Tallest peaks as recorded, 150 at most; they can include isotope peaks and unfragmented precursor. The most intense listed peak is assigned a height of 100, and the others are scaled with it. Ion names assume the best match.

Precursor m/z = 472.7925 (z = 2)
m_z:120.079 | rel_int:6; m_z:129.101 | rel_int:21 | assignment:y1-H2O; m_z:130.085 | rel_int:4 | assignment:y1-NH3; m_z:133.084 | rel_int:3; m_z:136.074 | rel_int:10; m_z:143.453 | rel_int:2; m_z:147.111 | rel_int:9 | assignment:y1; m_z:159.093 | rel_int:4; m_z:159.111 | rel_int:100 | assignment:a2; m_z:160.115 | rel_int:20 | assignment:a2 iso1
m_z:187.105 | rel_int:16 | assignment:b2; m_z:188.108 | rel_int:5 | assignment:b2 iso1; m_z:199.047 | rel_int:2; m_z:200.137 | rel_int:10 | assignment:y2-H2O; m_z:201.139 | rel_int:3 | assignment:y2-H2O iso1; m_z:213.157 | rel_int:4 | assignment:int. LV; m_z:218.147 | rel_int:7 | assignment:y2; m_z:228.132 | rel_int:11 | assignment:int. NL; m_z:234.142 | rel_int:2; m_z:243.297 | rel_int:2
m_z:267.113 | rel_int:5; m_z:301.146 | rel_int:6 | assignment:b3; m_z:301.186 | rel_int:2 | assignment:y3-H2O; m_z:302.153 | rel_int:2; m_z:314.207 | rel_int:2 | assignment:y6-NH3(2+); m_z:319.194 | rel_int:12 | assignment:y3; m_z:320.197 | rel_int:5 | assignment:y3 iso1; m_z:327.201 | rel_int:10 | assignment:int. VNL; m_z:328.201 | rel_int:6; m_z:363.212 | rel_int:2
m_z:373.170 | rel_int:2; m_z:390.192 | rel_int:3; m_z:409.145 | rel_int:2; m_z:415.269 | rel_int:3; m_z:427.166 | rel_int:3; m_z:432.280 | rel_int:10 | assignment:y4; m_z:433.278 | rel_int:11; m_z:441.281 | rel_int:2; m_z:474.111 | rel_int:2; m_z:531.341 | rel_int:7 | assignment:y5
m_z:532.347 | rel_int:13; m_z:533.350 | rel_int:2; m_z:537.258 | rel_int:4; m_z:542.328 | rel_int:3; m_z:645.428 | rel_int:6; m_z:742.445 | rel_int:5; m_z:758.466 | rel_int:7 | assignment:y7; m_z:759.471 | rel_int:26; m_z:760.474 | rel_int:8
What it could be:
- SVNLVLTAK (99%)
Precursor mass error: +0.2 ppm; Matched intensity: 66%; Cleavages seen: 7 of 8; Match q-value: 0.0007; Observed mass: 943.570 Da

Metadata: The sample: organism: Nicotiana benthamiana. The digest was prepared with trypsin. The spectra come from Orbitrap Exploris 480, and fragmentation was by HCD.